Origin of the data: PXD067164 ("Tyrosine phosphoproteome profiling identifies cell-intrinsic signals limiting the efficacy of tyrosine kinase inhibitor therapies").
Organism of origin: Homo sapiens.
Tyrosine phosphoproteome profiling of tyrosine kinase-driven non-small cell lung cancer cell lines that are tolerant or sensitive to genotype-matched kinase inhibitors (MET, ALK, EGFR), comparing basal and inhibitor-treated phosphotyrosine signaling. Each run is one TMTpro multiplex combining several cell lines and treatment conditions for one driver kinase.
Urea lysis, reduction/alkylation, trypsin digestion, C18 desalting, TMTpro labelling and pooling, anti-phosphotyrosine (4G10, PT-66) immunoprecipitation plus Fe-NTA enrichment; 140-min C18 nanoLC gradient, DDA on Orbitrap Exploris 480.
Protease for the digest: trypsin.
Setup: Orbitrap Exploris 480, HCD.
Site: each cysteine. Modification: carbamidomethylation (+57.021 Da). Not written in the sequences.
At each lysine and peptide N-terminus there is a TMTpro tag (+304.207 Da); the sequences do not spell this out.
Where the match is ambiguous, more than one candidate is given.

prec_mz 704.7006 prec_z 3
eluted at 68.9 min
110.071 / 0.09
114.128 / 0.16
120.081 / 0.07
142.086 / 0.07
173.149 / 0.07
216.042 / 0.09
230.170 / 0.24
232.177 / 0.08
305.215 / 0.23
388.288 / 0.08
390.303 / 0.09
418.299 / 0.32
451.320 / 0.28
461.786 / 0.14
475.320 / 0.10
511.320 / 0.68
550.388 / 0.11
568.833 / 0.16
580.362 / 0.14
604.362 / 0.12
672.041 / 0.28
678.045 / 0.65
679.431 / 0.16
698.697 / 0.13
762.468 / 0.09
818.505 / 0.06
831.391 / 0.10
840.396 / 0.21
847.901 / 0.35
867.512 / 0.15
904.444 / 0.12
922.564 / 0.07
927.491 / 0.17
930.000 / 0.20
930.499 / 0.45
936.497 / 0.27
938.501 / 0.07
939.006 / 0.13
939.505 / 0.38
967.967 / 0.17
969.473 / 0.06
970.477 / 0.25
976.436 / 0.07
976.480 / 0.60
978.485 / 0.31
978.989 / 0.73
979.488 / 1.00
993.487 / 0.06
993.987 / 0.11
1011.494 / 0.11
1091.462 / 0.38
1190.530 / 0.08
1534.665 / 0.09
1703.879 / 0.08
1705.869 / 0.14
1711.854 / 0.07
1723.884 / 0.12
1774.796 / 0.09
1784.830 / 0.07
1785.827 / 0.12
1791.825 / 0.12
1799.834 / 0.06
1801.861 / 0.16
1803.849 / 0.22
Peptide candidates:
  LGEY(+79.97)EDVSRVEK, 0.99
Elemental formula: C77[13C]14H149N18[15N]4O32P; Calculated monoisotopic mass: 2111.0797 Da; Precursor mass error: +0.1 ppm; Bond coverage: 9 of 11; From protein: Tubulin-folding cofactor B (TBCB, Q99426); Location: 95-106; Measured neutral mass: 2111.080 Da; Stretches of unproven order: Y4-E5, S8-R9
Matched peaks:
m/z 216.042: imm(Y(ph))
m/z 305.215: intact tag
m/z 390.303: a1
m/z 418.299: b1
m/z 451.320: y1
m/z 461.786: y5++
m/z 475.320: b2
m/z 511.320: y6++
m/z 568.833: y7++
m/z 580.362: y2
m/z 604.362: b3
m/z 672.041: prec-H3PO4+++
m/z 679.431: y3
m/z 698.697: prec-H2O+++
m/z 818.505: y4-NH3
m/z 831.391: b11++
m/z 847.901: y11++
m/z 922.564: y5
m/z 976.436: b5
m/z 1091.462: b6
m/z 1190.530: b7